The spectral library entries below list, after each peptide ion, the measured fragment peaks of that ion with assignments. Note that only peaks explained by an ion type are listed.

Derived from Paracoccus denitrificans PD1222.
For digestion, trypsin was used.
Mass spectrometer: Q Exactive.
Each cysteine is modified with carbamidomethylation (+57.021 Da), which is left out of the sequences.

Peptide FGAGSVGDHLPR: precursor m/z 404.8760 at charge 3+
86.10 589 (imm. L/I)
101.07 470 (int(GA-CO))
110.07 296 (imm. H)
120.08 9999 (imm. F)
129.07 538 (int(GA))
129.10 788 (int(VG-CO))
145.06 145 (int(GS))
157.10 152 (int(VG))
175.12 508 (y1)
177.10 810 (a2)
186.09 213 (int(GAG))
198.09 106 (int(AGS-H2O))
205.10 1354 (b2)
216.10 273 (int(AGS))
255.15 130 (y2-NH3)
261.66 284 (y4(2+))
272.17 1420 (y2)
273.12 254 (int(GAGS))
276.14 100 (b3)
319.17 114 (y5(2+))
347.69 571 (y6(2+))
385.26 442 (y3)
397.22 495 (y7(2+))
431.73 203 (y8-H2O(2+))
440.74 322 (y8(2+))
460.24 209 (y9-H2O(2+))
469.25 801 (y9(2+))
495.76 107 (y10-H2O(2+))
504.76 455 (y10(2+))
522.32 945 (y4)
524.27 144 (y11-H2O(2+))
533.28 562 (y11(2+))
694.36 1614 (y6)
793.43 456 (y7)
880.46 115 (y8)
937.49 244 (y9)
Reliability: 99%

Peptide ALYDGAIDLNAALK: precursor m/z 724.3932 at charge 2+
129.10 386 (y1-H2O)
130.09 307 (y1-NH3)
136.08 9999 (imm. Y)
147.11 693 (y1)
157.13 6425 (a2)
185.13 4033 (b2)
244.09 1005 (int(DGA))
249.16 495 (int(LY-CO))
251.10 892 (int(YD-CO))
257.12 340 (int(NAA))
260.20 649 (y2)
277.15 197 (int(LY))
279.10 1538 (int(YD))
331.23 750 (y3)
336.12 1311 (int(YDG))
343.16 199 (int(DLN))
348.19 328 (b3)
357.18 640 (int(DGAI))
370.21 211 (int(LNAA))
392.18 347 (int(LYD))
402.27 731 (y4)
407.16 822 (int(YDGA))
414.20 403 (int(DLNA))
463.22 257 (b4)
492.25 232 (a5)
516.31 960 (y5)
520.24 200 (b5)
563.28 323 (a6)
591.28 359 (b6)
629.40 1431 (y6)
744.43 3064 (y7)
857.51 2639 (y8)
928.55 830 (y9)
985.57 2651 (y10)
1082.58 210 (y11-H2O)
1083.57 203 (y11-NH3)
1100.60 2531 (y11)
1263.66 1175 (y12)
Reliability: 99%

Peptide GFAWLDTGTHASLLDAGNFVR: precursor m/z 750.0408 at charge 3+
159.09 9672 (imm. W)
175.12 2491 (y1)
177.10 9999 (a2)
187.09 1437 (b2-H2O)
205.10 9462 (b2)
209.10 751 (int(HA))
258.12 3596 (b3-H2O)
276.13 3772 (b3)
434.22 1181 (a4)
462.21 1343 (b4)
547.31 597 (a5)
575.30 557 (b5)
592.32 2262 (y5)
650.34 2021 (y12(2+))
663.36 5952 (y6)
729.37 655 (y14(2+))
778.38 5278 (y7)
779.90 3095 (y15(2+))
828.41 959 (y16-H2O(2+))
837.41 4660 (y16(2+))
884.96 942 (y17-H2O(2+))
891.47 3278 (y8)
893.96 4697 (y17(2+))
978.49 605 (y18-NH3(2+))
987.00 2013 (y18(2+))
1022.51 1301 (y19(2+))
1091.59 4841 (y10)
1162.62 3720 (y11)
1299.68 1359 (y12)
Reliability: 99%

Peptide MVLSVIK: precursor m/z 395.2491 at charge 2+
72.08 2090 (imm. V)
84.08 583 (imm. K-NH3)
86.10 4797 (imm. L/I)
104.05 7579 (imm. M)
129.10 1282 (y1-H2O)
130.09 646 (y1-NH3)
147.11 1383 (y1)
185.17 450 (int(VL-CO))
187.11 243 (int(SV))
201.12 444 (int(LS))
203.12 9999 (a2)
213.16 449 (int(VL))
231.12 1891 (b2)
242.19 271 (y2-H2O)
260.20 1940 (y2)
282.18 2273 (int(VLS-H2O))
300.19 1528 (int(VLS))
359.27 470 (y3)
399.26 249 (int(VLSV))
413.27 195 (int(LSVI))
446.30 1137 (y4)
559.38 3412 (y5)
658.45 1537 (y6)
Reliability: 99%

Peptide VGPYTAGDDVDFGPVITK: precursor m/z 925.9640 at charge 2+
129.10 1219 (a2)
130.09 704 (y1-NH3)
136.08 1749 (imm. Y)
147.11 1341 (y1)
155.08 3130 (int(GP))
233.13 9394 (int(PY-CO))
248.16 4638 (y2)
254.15 3423 (b3)
261.12 3413 (int(PY))
318.15 3601 (int(GPY))
344.16 3271 (int(PYT-H2O))
361.24 3249 (y3)
362.17 2223 (int(PYT))
389.22 3923 (a4)
417.21 762 (b4)
419.19 1540 (int(GPYT))
433.21 780 (int(PYTA))
490.23 1090 (int(PYTAG))
500.25 2079 (b5-H2O)
557.37 3383 (y5)
561.30 684 (a6)
571.29 1678 (b6-H2O)
589.30 912 (b6)
605.26 746 (int(PYTAGD))
614.39 5209 (y6)
761.46 5156 (y7)
838.91 1044 (y16-H2O(2+))
847.92 1938 (y16(2+))
876.49 3288 (y8)
1090.59 2296 (y10)
1205.61 1961 (y11)
1262.63 9999 (y12)
1333.66 8427 (y13)
1434.71 6786 (y14)
1597.78 1487 (y15)
Reliability: 99%